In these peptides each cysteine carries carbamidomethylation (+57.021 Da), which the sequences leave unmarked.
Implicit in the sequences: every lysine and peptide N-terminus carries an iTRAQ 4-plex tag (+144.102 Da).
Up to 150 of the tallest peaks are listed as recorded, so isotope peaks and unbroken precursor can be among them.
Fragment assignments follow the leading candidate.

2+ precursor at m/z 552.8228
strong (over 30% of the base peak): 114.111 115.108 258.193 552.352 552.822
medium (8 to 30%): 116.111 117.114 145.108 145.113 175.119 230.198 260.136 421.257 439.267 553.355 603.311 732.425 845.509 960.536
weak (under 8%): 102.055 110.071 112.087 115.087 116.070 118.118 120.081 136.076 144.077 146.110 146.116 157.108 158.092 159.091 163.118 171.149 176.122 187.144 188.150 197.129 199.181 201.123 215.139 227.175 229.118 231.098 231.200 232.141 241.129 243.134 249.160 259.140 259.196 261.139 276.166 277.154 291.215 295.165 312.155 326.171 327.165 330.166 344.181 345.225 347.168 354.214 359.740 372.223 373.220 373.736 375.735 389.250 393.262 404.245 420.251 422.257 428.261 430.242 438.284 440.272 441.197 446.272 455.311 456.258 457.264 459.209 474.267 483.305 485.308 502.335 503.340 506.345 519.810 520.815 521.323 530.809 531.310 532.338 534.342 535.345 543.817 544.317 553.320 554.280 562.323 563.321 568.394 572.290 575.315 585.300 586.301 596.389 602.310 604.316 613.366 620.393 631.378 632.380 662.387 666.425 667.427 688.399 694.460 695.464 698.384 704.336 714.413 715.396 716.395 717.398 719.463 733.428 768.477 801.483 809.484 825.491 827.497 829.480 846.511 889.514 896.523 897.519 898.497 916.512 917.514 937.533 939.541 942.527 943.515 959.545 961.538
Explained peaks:
y1 +R 175.119
y2 +T 276.166
y3 +L 389.250
y4 +L 502.335
y5 +E 631.378
y6 +T 732.425
y7 +I 845.509
b1 +D 260.136
b2 +I 373.220
b3 +T 474.267
b4 +E 603.311
b5 +L 716.395
b6 +L 829.480
y1-H2O 157.108
y1-NH3 158.092
y2-NH3 259.140
y3-NH3 372.223
y4-NH3 485.308
y5-H2O 613.366
y6-H2O 714.413
y6-NH3 715.396
y7-H2O 827.497
b3-H2O 456.258
b4-H2O 585.300
b5-H2O 698.384
a1 232.141
a2 345.225
a3 446.272
a4 575.315
a5 688.399
a6 801.483
precursor-H2O²⁺ 543.817
precursor²⁺ 552.822
ITE-H2O internal 326.171
ITE internal 344.181
ITEL internal 457.264
Imm-E 102.055
Imm-R-NH3 112.087
intact tag 145.108
reporter ion 114.111
reporter ion 115.108
reporter ion 116.111
reporter ion 117.114
reporter ion iso1 118.118
intact tag iso1 146.110
y1 iso1 176.122
b1 iso1 261.139
y4 iso1 503.340
precursor-H2O²⁺ iso1 544.317
precursor²⁺ iso1 553.320
b4-H2O iso1 586.301
b4 iso1 604.316
y5 iso1 632.380
b5 iso1 717.398
y6 iso1 733.428
y7 iso1 846.511
Best hit: DITELLTR
How sure: confident, 99%
Runners-up: none in contention
Molecular formula: C45[13C]3H85N12[15N]O16
Theoretical neutral mass: 1103.6308 Da
Precursor error: +0.2 ppm
Species: Mus musculus
Observed mass: 1103.631 Da
Residues the ladder does not order: none

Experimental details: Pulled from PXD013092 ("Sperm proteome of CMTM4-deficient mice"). The sample is from Mus musculus. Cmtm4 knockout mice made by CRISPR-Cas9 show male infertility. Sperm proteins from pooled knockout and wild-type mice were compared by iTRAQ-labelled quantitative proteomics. The sample: material: sperm; itraq mix: Cmtm4 knockout and wild type. Cleavage enzyme: trypsin. MS instrument: Q Exactive.